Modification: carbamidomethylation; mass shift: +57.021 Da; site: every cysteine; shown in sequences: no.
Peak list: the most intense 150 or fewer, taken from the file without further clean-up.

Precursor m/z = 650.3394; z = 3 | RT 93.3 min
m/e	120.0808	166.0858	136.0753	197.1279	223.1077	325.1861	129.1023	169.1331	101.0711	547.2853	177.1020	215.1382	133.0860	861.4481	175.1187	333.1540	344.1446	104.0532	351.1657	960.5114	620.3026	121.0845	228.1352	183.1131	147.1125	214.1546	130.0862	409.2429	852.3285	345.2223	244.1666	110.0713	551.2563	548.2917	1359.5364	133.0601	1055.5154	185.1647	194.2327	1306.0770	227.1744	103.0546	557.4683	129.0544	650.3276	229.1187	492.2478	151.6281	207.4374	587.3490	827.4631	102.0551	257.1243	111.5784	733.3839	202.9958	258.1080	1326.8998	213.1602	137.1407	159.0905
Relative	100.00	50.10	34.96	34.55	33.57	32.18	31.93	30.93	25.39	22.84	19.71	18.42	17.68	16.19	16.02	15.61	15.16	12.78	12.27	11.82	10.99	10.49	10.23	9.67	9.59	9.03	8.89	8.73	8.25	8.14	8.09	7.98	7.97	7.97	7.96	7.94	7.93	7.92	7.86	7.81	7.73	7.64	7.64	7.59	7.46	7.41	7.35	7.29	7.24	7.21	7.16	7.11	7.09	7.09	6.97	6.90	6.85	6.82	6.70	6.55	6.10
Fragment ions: 101.0711: imm. Q; 120.0808: imm. F; 121.0845: imm. F M+1; 136.0753: imm. Y; 166.0858: y1+; 183.1131: b2-H2O+; 223.1077: y2+; 228.1352: int. GAV; 325.1861: int. PVQ; 333.1540: y3-H2O+; 344.1446: int. LDD; 351.1657: y3+; 492.2478: b4+; 547.2853: y5+; 548.2917: y5+ M+1; 620.3026: b5+; 733.3839: b6+; 861.4481: b8+; 960.5114: b9+
Candidates, best first:
1. ISYQQLGAVLDDVPVQGF, 0.99
Modified residues: none; Calculated mass: 1947.9942 Da; Precursor mass error: +1.1 ppm; Intensity explained: 50%; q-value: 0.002; Protein match: Protein RRP5 homolog (Pdcd11, Q6NS46); Taxon: Mus musculus; Observed mass: 1947.996 Da; Order not fixed by the main ion series: I1-Q4, G7-A8, L10-V13, P14-V15

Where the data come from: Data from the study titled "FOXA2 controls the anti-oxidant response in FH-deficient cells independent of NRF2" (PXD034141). The sample material stems from Mus musculus. The sample: strain: Fh1-/- clone 1 cell line; material: cells; genotype: Fh1 knockout; time: 48 hours culture; extract: RIME immunoprecipitation, on-bead tryptic digest. Proteolysis: trypsin. Measured on Q Exactive HF (HCD).